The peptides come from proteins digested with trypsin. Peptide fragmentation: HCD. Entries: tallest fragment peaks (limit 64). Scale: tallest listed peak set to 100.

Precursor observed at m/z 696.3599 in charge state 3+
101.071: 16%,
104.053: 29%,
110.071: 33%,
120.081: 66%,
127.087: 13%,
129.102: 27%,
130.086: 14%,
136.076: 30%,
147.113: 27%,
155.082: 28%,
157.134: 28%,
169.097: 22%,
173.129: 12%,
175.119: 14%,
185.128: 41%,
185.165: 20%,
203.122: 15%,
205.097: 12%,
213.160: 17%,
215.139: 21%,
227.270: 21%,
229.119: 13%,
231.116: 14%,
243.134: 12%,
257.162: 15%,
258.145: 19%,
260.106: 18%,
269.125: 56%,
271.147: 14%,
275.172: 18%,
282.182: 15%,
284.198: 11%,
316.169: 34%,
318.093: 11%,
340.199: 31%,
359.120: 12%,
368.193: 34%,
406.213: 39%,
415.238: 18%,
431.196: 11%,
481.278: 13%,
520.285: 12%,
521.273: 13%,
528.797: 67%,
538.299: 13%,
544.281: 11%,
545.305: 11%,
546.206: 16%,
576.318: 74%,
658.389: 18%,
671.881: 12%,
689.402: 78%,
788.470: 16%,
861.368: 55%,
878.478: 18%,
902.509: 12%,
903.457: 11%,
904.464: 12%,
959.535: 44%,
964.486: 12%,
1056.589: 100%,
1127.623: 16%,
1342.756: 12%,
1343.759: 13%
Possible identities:
1. IAMVESDDVAPGNVLGIMQK [high, 99%]
Molecular formula: C89H151N23O30S2
Theoretical neutral mass: 2086.0439 Da
Error: +6.7 ppm
Explained intensity: 72%
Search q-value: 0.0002
Neutral mass: 2086.058 Da
Specificity: one end was not made by the enzyme
Stretches of unproven order: I1-A2, S6-D8, G16-I17
Peak identities:
101.071: 16% = imm. Q,
104.053: 29% = imm. M,
110.071: 33% = unknown,
120.081: 66% = unknown,
127.087: 13% = PG-CO internal,
129.102: 27% = y1-H2O,
130.086: 14% = y1-NH3,
136.076: 30% = unknown,
147.113: 27% = y1,
155.082: 28% = PG internal,
157.134: 28% = a2,
169.097: 22% = AP internal,
173.129: 12% = unknown,
175.119: 14% = unknown,
185.128: 41% = b2,
185.165: 20% = VL-CO internal,
203.122: 15% = MV-CO internal,
205.097: 12% = unknown,
213.160: 17% = VL internal,
215.139: 21% = unknown,
227.270: 21% = unknown,
229.119: 13% = VE internal,
231.116: 14% = MV internal,
243.134: 12% = unknown,
257.162: 15% = y2-H2O,
258.145: 19% = y2-NH3,
260.106: 18% = MQ internal,
269.125: 56% = PGN internal,
271.147: 14% = unknown,
275.172: 18% = y2,
282.182: 15% = unknown,
284.198: 11% = LGI internal,
316.169: 34% = b3,
318.093: 11% = SDD internal,
340.199: 31% = unknown,
359.120: 12% = unknown,
368.193: 34% = PGNV internal,
406.213: 39% = y3,
415.238: 18% = b4,
431.196: 11% = AMVE internal,
481.278: 13% = PGNVL internal,
520.285: 12% = y10-NH3^2,
521.273: 13% = unknown,
528.797: 67% = y10^2,
538.299: 13% = PGNVLG internal,
544.281: 11% = b5,
545.305: 11% = unknown,
546.206: 16% = unknown,
576.318: 74% = y5,
658.389: 18% = unknown,
671.881: 12% = unknown,
689.402: 78% = y6,
788.470: 16% = y7,
861.368: 55% = b8,
878.478: 18% = unknown,
902.509: 12% = y8,
903.457: 11% = unknown,
904.464: 12% = unknown,
959.535: 44% = y9,
964.486: 12% = unknown,
1056.589: 100% = y10,
1127.623: 16% = y11,
1342.756: 12% = unknown,
1343.759: 13% = unknown